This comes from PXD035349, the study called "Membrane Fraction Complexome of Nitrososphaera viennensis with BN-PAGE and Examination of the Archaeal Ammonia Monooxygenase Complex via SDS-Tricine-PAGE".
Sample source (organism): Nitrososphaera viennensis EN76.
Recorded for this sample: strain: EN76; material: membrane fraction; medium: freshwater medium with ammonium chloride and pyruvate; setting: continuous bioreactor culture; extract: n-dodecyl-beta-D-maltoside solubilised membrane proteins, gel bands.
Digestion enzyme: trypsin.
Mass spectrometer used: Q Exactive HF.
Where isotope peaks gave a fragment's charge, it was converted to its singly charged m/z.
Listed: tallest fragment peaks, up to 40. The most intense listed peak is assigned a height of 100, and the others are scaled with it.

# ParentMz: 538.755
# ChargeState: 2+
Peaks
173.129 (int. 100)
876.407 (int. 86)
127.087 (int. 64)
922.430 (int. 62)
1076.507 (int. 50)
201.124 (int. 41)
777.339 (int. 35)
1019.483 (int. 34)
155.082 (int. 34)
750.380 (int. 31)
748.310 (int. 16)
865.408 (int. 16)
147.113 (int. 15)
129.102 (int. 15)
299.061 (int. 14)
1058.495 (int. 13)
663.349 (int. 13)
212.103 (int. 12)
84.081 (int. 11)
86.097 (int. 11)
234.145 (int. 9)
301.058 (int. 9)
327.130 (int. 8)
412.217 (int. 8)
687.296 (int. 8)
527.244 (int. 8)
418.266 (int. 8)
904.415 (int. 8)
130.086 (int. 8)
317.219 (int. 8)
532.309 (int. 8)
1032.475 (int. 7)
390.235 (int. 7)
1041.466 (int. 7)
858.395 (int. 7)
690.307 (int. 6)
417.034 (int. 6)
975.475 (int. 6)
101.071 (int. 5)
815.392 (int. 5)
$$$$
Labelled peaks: imm(K-NH3) at 84.081; imm(L/I) at 86.097; a2+ at 127.087; y1-H2O+ at 129.102; y1-NH3+ at 130.086; y1+ at 147.113; b2+ at 155.082; b3+ at 212.103; y3+ at 317.219; b4+ at 327.130; y4+ at 418.266; y5+ at 532.309; y6+ at 663.349; y7+ at 750.380; y8+ at 865.408; y9-H2O+ at 904.415; y9+ at 922.430; y10+ at 1019.483; p+ at 1076.507
Candidates: {"GPGN[Deamidated]SMNTGLK": 0.99}
Chemical formula: C43H73N13O17S; Calculated mass: 1075.4968 Da; Bonds covered: 9 of 10; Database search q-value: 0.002; Order not shown by the fragments: G9-L10